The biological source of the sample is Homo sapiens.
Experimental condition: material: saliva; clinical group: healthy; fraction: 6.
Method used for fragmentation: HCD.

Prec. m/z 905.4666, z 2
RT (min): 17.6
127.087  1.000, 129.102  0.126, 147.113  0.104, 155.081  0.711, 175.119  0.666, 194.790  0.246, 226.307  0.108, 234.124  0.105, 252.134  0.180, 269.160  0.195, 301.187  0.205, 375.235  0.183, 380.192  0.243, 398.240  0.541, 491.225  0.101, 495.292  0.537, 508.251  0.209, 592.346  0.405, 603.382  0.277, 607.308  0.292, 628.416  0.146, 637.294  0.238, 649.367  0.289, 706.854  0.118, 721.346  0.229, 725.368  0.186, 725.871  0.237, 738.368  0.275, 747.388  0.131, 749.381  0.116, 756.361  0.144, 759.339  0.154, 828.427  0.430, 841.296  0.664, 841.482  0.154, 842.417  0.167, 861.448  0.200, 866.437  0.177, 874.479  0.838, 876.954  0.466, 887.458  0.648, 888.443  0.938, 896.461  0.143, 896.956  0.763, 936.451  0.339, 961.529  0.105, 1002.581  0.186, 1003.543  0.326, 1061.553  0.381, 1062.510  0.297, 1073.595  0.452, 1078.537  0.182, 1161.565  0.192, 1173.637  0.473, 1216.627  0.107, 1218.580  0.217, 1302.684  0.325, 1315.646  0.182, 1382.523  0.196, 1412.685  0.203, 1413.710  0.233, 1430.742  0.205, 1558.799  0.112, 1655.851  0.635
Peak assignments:
mz,ion
147.11,y1
301.19,y3
398.24,y4
495.29,y5
592.35,y6
649.37,y7
874.48,y9
1002.58,y10
1173.64,y12
1302.68,y13
1430.74,y14
1558.80,y15
1655.85,y16
828.43,y16 2+
876.95,y17 2+
155.08,b2
252.13,b3
380.19,b4
508.25,b5
637.29,b6
936.45,b9
1161.57,b11
1218.58,b12
1315.65,b13
1412.69,b14
706.85,b14 2+
129.10,y1-H2O
1413.71,y14-NH3
234.12,b3-H2O
491.23,b5-NH3
127.09,a2
896.46,prec-H2O 2+
896.96,prec-NH3 2+
Matches:
#1 GPPQQEGNKPQGPPPPGK | 99%
Modified residues: none
Chemical formula: C79H124N24O25
Explained intensity: 56%
Bonds covered: 14 of 17
Protein match: Basic salivary proline-rich protein 4 (PRB4, P10163)